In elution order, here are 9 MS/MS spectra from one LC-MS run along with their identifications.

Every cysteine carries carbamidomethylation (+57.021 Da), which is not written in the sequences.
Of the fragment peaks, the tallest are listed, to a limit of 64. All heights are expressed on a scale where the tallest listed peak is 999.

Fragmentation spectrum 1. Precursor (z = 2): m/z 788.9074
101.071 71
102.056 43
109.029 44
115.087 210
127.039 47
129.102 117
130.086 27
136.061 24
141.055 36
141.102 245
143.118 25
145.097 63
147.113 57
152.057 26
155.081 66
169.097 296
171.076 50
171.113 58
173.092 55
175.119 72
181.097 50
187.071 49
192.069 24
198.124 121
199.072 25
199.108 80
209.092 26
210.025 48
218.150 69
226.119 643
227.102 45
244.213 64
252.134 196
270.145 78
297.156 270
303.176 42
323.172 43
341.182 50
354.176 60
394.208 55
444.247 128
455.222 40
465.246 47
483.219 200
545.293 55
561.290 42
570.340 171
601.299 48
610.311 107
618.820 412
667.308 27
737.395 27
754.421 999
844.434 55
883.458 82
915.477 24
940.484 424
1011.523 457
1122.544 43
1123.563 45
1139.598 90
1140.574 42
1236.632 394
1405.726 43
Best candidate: ATPAPQAGEPSPGLGAR, high, 99%
Matched peaks: y8 at 754.42 | int PQ at 226.12 | y11 at 1011.52 | y10 at 940.48 | y13 2+ at 618.82 | y13 at 1236.63 | int PA at 169.10 | int APQ at 297.16 | int PA-CO at 141.10 | int PQAGE at 483.22 | b3-H2O at 252.13 | y6 at 570.34 | int PQ-CO at 198.12 | y13-NH3 2+ at 610.31 | y9 at 883.46 | int TP at 199.11 | b3 at 270.15 | y1 at 175.12 | imm(Q) at 101.07 | b2-H2O at 155.08 | a2 at 145.10 | int PQAG at 354.18 | int GL at 171.11 | int PAPQ at 394.21 | b2 at 173.09 | b4 at 341.18 | int TP-H2O at 181.10 | int GE at 187.07 | int PAPQA at 465.25 | int EP at 227.10 | b4-H2O at 323.17 | imm(E) at 102.06 | y12-NH3 at 1122.54 | y3 at 303.18 | y12-H2O 2+ at 561.29 | y8-NH3 at 737.40 | int EP-H2O at 209.09 | int GL-CO at 143.12

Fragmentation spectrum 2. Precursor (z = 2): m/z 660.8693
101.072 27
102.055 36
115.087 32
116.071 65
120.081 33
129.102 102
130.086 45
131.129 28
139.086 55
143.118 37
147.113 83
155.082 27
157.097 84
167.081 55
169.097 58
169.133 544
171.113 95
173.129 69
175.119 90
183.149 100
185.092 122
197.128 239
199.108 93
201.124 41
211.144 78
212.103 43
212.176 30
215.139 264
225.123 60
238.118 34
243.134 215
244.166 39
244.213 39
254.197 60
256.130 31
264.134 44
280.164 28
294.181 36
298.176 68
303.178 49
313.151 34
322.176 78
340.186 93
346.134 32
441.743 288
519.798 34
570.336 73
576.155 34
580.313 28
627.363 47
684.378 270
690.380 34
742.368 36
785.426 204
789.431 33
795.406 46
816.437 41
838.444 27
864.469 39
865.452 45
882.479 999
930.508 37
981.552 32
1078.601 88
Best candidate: ELPVPTGGPAVGAR, high, 99%
Matched peaks: y10 at 882.48 | int PV-CO at 169.13 | y10 2+ at 441.74 | y8 at 684.38 | a2 at 215.14 | int PV at 197.13 | b2 at 243.13 | y9 at 785.43 | int VG-CO at 129.10 | int LP-CO at 183.15 | int AV at 171.11 | b3 at 340.19 | int PT at 199.11 | y1 at 175.12 | y12 at 1078.60 | int VG at 157.10 | b3-H2O at 322.18 | int LP at 211.14 | y6 at 570.34 | int VPT at 298.18 | b2-H2O at 225.12 | int PA at 169.10 | y3 at 303.18 | y7 at 627.36 | y10-NH3 at 865.45 | int GGP at 212.10 | y10-H2O at 864.47 | int AV-CO at 143.12 | a1 at 102.06 | int PVP at 294.18 | int PTGG at 313.15 | int PTG-H2O at 238.12 | y11 at 981.55 | int PTG at 256.13 | int VPT-H2O at 280.16 | int GP at 155.08

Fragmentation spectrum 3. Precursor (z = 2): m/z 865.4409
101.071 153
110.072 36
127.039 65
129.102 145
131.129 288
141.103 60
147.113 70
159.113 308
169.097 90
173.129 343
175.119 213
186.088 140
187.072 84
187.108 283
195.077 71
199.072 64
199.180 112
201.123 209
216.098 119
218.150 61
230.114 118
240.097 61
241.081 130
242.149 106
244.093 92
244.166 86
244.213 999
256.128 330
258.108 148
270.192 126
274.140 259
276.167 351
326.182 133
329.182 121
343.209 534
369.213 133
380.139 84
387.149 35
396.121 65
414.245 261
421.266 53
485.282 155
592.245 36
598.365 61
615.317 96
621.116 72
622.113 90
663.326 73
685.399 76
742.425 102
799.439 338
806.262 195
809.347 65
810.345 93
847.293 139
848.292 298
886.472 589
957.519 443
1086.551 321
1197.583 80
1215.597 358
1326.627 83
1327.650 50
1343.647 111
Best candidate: SVSLQEEASGGSLAAPAR, high, 99%
Matched peaks: y10 at 886.47 | y3 at 343.21 | y11 at 957.52 | y13 at 1215.60 | int SL-CO at 173.13 | y9 at 799.44 | b3-H2O at 256.13 | y12 at 1086.55 | a2 at 159.11 | b2 at 187.11 | y4 at 414.25 | b3 at 274.14 | y1 at 175.12 | int SL at 201.12 | y5 at 485.28 | imm(Q) at 101.07 | int QE at 258.11 | y3-NH3 at 326.18 | b4-H2O at 369.21 | int SLQ at 329.18 | int ASG at 216.10 | int QE-CO at 230.11 | y14 at 1343.65 | int LQ at 242.15 | y8 at 742.43 | b2-H2O at 169.10 | y14-NH3 at 1326.63 | y13-H2O at 1197.58 | y7 at 685.40 | y14-H2O 2+ at 663.33 | y6 at 598.37 | int QE-H2O at 240.10 | int QEE at 387.15

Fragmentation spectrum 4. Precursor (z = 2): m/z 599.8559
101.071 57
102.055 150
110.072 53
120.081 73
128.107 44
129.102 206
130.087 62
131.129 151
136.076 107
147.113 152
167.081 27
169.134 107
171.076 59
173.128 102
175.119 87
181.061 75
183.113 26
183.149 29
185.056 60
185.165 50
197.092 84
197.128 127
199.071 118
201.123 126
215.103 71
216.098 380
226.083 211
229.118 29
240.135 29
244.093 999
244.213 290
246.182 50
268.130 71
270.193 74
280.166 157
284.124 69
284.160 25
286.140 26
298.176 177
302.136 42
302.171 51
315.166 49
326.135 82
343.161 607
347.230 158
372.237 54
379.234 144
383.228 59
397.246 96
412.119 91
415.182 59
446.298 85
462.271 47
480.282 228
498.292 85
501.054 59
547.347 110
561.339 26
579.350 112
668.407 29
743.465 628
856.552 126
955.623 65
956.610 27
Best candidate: NEVIPVTVTVK, high, 99%
Matched peaks: b2 at 244.09 | y7 at 743.47 | b3 at 343.16 | a2 at 216.10 | b2-H2O at 226.08 | y1-H2O at 129.10 | int PVT at 298.18 | y3 at 347.23 | int PVT-H2O at 280.17 | y1 at 147.11 | imm(E) at 102.06 | int PV at 197.13 | int VT at 201.12 | y8 at 856.55 | y5 at 547.35 | int PV-CO at 169.13 | int VT-CO at 173.13 | int PVTV at 397.25 | int PVTVT at 498.29 | y4 at 446.30 | b3-NH3 at 326.14 | y9 at 955.62 | y1-NH3 at 130.09 | y7 2+ at 372.24 | int TVT at 302.17 | y2 at 246.18 | a3 at 315.17 | int EV at 229.12 | int VT-H2O at 183.11 | int TVT-H2O at 284.16

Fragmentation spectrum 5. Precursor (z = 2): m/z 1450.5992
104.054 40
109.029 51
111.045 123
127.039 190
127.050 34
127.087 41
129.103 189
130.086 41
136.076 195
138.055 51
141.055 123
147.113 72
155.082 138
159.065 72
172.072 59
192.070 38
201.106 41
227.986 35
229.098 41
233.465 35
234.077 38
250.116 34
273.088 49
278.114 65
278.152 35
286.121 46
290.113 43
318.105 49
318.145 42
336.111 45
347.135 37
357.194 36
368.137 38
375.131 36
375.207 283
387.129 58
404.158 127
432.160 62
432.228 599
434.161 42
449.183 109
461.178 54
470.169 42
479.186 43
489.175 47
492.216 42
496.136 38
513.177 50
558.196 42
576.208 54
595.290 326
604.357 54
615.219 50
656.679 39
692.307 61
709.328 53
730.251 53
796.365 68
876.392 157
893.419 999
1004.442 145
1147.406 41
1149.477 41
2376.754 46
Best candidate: GGGNYGSGNYNDFGNYNQQPSNYGPMK, fairly high, 90%
Matched peaks: y8 at 893.42 | y4 at 432.23 | y5 at 595.29 | y3 at 375.21 | imm(Y) at 136.08 | y1-H2O at 129.10 | y8-NH3 at 876.39 | y9-NH3 at 1004.44 | int GP at 155.08 | b5 at 449.18 | y1 at 147.11 | y7 at 796.37 | int NY at 278.11 | y6-NH3 at 692.31 | b3 at 172.07 | b7-NH3 at 576.21 | y6 at 709.33 | b6-NH3 at 489.18 | int GPM at 286.12 | int YGP at 318.15 | int GP-CO at 127.09 | y1-NH3 at 130.09 | int PM at 229.10 | int PM-CO at 201.11 | imm(M) at 104.05 | y3-H2O at 357.19 | y2 at 278.15

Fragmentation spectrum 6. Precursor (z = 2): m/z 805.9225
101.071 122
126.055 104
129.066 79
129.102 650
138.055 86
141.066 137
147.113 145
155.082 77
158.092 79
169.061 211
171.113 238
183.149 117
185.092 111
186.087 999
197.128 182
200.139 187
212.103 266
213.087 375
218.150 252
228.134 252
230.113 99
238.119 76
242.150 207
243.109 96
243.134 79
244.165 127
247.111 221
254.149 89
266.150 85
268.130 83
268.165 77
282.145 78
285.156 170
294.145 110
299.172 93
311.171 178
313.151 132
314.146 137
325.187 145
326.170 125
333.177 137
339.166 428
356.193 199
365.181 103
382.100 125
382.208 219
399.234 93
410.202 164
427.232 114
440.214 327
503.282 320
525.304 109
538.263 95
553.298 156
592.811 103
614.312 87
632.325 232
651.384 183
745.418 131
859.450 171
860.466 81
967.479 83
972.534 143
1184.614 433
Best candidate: ANLGAPDINIEGLDAK, high, 99%
Matched peaks: b2 at 186.09 | y1-H2O at 129.10 | y11 at 1184.61 | b4-NH3 at 339.17 | int PDIN at 440.21 | y5 at 503.28 | y2 at 218.15 | y6 at 632.33 | b2-NH3 at 169.06 | int LGA at 242.15 | b4 at 356.19 | y2-H2O at 200.14 | y8 at 859.45 | int NLG at 285.16 | b5-NH3 at 410.20 | int PDINI at 553.30 | y1 at 147.11 | y9 at 972.53 | y3 at 333.18 | int PDI at 326.17 | b5 at 427.23 | y11 2+ at 592.81 | b3 at 299.17 | a5 at 399.23 | y6-H2O at 614.31 | a2 at 158.09 | b3-NH3 at 282.15

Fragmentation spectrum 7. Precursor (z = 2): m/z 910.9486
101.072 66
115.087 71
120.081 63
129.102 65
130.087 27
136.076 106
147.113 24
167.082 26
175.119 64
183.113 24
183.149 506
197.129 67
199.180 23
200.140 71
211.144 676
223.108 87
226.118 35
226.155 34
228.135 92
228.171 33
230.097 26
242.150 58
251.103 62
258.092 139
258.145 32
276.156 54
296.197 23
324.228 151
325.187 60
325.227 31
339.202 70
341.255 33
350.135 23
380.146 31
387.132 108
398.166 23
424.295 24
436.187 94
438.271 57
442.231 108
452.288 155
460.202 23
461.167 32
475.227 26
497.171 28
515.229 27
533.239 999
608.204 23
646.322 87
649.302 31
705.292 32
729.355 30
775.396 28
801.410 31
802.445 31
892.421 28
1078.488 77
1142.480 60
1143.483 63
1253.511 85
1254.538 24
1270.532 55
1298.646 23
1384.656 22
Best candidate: GAVPLIQGEYM[Oxidation]IPCEK, high, 99%
Matched peaks: y4 at 533.24 | int PLIQ at 452.29 | int PLI at 324.23 | int PCE at 387.13 | imm(Y) at 136.08 | y3 at 436.19 | b3 at 228.14 | y5 at 646.32 | y10-NH3 at 1253.51 | y9-CH4SO at 1078.49 | a3 at 200.14 | a2 at 101.07 | y1-H2O at 129.10 | y9 M+1 at 1143.48 | b4 at 325.19 | y9 at 1142.48 | b5 at 438.27 | y10 at 1270.53 | y2 at 276.16 | y2-H2O at 258.15 | int GEYM[Oxidation] at 497.17 | y7-CH4SO at 892.42 | y1-NH3 at 130.09 | y4-H2O at 515.23 | y1 at 147.11 | int GEY at 350.14

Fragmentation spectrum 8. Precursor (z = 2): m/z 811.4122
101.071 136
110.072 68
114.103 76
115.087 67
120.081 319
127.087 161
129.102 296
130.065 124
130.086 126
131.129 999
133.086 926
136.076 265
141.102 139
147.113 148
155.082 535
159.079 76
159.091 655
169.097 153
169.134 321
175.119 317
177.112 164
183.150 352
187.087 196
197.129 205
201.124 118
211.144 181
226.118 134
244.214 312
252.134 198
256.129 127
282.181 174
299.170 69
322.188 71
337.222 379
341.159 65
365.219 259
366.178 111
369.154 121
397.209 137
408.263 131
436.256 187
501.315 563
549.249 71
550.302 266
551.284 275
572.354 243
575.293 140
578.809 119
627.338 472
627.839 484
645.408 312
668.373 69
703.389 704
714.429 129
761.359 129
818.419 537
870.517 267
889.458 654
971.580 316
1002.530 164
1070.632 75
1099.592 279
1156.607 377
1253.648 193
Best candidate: [Gln->pyro-Glu]-QAWPGPLADMAPTRK, high, 99%
Matched peaks: y6 at 703.39 | imm(W) at 159.09 | y8 at 889.46 | y4 at 501.32 | y7 at 818.42 | a2 at 155.08 | y12 2+ M+1 at 627.84 | y12 2+ at 627.34 | y11 at 1156.61 | y1-H2O at 129.10 | y10 at 1099.59 | int PGPLAD at 551.28 | y10 2+ at 550.30 | int PGPL at 365.22 | y5 at 572.35 | int PGP at 252.13 | y12 at 1253.65 | int PGPLA at 436.26 | int PLA at 282.18 | y9 at 1002.53 | y1 at 147.11 | int PLAD at 397.21 | imm(Q) at 101.07 | y1-NH3 at 130.09 | b3 at 369.15 | y11 2+ at 578.81 | a3 at 341.16

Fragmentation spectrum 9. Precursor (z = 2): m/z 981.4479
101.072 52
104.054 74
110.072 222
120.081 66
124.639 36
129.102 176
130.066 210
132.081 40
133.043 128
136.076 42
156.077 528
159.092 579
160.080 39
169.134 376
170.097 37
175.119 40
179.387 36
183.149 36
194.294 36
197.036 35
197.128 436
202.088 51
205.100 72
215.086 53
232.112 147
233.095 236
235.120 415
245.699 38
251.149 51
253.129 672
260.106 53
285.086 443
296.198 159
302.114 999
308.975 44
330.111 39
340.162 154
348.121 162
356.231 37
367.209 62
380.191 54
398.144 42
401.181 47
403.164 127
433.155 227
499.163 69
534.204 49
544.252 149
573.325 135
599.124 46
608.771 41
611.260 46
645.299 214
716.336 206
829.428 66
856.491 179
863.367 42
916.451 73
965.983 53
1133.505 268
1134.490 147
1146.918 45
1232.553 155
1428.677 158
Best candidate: WDMTPVVGCSLATGFSPH, high, 99%
Matched peaks: b2 at 302.11 | y2 at 253.13 | imm(W) at 159.09 | y1 at 156.08 | int PV at 197.13 | y2-H2O at 235.12 | int PV-CO at 169.13 | y11 at 1133.51 | int MT at 233.10 | b3 at 433.16 | imm(H) at 110.07 | y6 at 645.30 | y7 at 716.34 | int DMT at 348.12 | int PVV at 296.20 | y3 at 340.16 | y5 at 544.25 | imm(C(cam)) at 133.04 | imm(M) at 104.05 | y9 at 916.45 | int MT-CO at 205.10 | y8 at 829.43 | imm(F) at 120.08 | int MT-H2O at 215.09 | b4 at 534.20 | int DMT-H2O at 330.11

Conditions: The sample originates from Homo sapiens. Sample conditions: material: primary macrophages; treatment: uninfected; time: 6 h; extract: phosphopeptide enrichment (iron affinity); method: Q Exactive positive DDA top10 HCD, 110 min gradient. Peptide fragmentation: HCD.